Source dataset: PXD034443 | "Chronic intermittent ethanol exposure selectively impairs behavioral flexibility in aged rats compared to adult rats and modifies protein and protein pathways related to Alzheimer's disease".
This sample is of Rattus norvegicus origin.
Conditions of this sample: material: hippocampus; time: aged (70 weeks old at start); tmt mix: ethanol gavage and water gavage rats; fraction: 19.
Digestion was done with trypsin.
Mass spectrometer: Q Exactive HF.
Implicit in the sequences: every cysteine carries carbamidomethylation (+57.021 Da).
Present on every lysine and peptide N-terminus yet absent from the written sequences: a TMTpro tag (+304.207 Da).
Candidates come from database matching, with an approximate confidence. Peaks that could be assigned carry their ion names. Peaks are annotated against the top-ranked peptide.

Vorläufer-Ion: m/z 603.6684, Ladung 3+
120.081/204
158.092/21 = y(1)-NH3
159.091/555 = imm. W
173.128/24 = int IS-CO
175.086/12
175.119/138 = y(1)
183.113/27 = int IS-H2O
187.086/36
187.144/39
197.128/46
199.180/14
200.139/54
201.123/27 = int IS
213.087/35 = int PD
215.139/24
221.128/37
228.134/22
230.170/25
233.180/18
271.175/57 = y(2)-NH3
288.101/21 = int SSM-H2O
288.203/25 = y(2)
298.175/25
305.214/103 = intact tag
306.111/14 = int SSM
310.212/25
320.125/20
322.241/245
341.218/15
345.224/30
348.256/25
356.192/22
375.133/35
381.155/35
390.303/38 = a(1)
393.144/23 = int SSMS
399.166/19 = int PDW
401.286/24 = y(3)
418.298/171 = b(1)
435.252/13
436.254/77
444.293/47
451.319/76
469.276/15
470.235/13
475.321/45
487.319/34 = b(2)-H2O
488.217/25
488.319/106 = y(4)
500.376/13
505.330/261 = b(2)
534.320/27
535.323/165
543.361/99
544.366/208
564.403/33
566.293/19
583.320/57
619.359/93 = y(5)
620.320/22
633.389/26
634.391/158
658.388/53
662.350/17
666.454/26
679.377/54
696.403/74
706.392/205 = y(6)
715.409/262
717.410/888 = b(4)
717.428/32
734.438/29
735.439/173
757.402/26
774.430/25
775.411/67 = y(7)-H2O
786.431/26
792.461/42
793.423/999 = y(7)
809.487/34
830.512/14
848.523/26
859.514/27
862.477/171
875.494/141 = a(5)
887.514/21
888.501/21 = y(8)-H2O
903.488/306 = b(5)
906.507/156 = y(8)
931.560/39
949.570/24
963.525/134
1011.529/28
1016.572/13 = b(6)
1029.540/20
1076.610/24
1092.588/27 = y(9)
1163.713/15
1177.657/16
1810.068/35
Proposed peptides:
- ISPDWISSMSIIR (prob. 0.99)
Modifications: only the fixed ones | Elemental formula: C75[13C]7H134N18[15N]2O23S | Calculated monoisotopic mass: 1807.9827 Da | Precursor error: +0.4 ppm | Share of listed intensity explained: 56% | Backbone bonds with an ion: 11 of 12 | Protein match: WD repeat-containing protein 7 (Wdr7, Q9ERH3) | Protein positions: 156-168 | Protein's organism: Rattus norvegicus | Precursor neutral mass: 1807.983 Da | Order taken from the database: P3-D4